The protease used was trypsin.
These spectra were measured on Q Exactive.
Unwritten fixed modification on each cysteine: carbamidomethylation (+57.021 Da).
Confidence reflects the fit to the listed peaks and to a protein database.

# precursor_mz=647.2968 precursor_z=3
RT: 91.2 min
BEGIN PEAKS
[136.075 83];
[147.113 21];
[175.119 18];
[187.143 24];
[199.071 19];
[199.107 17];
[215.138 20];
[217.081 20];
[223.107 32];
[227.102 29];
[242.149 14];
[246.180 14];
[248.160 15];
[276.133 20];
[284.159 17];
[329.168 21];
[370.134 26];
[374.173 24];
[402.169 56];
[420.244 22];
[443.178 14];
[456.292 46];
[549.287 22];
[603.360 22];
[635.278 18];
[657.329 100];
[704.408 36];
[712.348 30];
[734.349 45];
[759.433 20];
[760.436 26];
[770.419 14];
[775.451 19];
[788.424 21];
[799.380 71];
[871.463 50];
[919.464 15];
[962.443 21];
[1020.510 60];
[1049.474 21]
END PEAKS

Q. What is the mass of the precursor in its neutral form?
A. Neutral mass = 3 × (m/z − 1.00728) = 1938.869 Da.

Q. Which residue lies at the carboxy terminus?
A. Lysine (K)

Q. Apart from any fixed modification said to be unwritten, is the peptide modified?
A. No, none to report.

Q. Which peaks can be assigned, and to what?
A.
  147.113 y1+ +K
  248.160 y2+ +T
  420.244 y4+ +TA
  549.287 y5+ +E
  712.348 y6+ +Y
  799.380 y7+ +S
  962.443 y8+ +Y
  1049.474 y9+ +S
  215.138 b2+ +IT
  284.159 b3-H2O+
  187.143 a2+
  443.178 internal PESE
  136.075 immonium Y

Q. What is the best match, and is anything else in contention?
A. ITSFPESESYSYETATK, probability 99%

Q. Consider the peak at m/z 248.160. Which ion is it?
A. The peak at m/z 248.160 is y2+: the last 2 residues (TK), charge 1+.